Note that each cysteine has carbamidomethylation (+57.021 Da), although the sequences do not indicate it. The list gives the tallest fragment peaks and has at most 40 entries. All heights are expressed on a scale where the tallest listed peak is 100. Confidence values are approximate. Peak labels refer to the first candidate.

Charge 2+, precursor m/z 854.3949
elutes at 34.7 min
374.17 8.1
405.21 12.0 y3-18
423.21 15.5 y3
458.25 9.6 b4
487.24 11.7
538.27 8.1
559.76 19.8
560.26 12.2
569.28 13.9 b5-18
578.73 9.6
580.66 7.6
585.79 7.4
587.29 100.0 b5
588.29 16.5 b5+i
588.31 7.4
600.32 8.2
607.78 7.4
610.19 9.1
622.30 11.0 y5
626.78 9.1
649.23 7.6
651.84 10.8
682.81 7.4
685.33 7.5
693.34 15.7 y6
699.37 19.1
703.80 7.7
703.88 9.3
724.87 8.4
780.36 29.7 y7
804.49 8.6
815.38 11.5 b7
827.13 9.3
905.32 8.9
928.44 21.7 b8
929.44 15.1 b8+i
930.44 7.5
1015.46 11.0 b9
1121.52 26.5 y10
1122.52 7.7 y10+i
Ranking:
1. TDIQEPMLSAAQEQF - confident
PTMs: none
Bond coverage: 7 of 14
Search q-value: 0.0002
Protein match: Ubiquilin-1 (UBQLN1, Q9UMX0)
Protein positions: 277-291

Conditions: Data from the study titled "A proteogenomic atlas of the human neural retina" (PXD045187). The sample comes from Homo sapiens. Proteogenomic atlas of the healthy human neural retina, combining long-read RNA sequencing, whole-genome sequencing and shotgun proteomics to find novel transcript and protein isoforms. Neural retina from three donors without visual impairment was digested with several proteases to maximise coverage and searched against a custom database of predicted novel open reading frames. Recorded for this sample: material: neural retina; clinical group: healthy (no visual impairment). Digested with chymotrypsin. Instrument used: timsTOF Pro 2. Low-resolution MS/MS; allow 0.5 m/z on fragment masses.